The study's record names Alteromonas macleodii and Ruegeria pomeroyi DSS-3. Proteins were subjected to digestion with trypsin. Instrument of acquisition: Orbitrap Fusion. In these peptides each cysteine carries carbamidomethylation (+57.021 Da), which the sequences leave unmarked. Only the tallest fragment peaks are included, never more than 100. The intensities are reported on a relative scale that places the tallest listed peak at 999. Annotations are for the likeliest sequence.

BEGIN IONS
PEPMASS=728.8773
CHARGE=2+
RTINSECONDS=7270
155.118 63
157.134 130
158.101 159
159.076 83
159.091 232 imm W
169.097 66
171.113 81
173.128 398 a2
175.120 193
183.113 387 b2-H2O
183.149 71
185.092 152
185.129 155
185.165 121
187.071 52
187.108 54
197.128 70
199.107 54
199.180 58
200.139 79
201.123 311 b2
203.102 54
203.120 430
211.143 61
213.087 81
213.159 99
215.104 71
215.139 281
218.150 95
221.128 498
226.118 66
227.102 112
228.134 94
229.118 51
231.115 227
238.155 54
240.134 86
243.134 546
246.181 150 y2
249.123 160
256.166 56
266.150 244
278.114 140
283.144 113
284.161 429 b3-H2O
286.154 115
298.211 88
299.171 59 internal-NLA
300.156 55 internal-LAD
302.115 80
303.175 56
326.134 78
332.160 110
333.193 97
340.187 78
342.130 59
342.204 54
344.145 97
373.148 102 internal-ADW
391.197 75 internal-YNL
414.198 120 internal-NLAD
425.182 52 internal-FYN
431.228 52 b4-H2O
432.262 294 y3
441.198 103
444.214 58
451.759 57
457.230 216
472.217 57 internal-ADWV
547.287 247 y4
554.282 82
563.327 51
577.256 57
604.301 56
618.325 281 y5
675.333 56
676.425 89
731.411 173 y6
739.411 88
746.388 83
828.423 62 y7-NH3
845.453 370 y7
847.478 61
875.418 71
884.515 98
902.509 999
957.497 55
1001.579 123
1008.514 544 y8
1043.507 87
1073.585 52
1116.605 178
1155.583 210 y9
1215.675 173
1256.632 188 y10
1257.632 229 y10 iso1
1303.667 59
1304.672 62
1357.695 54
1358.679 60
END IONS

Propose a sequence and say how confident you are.
#1 VTTFYNLADWVK | 0.99

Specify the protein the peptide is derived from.
SnoaL-like domain-containing protein (SPOA0074, Q5LLF3, Ruegeria pomeroyi), residues 116 to 127.